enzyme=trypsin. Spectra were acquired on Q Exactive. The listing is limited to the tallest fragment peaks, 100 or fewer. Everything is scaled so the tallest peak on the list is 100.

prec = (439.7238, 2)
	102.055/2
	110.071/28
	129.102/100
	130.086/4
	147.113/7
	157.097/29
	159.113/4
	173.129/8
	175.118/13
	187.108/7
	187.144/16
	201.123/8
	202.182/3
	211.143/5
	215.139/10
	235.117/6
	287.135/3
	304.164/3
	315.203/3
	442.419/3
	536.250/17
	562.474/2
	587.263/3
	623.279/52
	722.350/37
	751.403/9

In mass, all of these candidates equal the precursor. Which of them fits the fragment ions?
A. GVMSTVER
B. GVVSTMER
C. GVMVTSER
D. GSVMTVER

The answer is B, GVVSTMER.

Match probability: 0.99
Explained peaks: 102.055 [immonium E]; 129.102 [a2]; 157.097 [b2]; 159.113 [internal-VS-28]; 175.118 [y1]; 187.108 [internal-VS]; 287.135 [y2-17]; 304.164 [y2]; 536.250 [y4]; 623.279 [y5]; 722.350 [y6]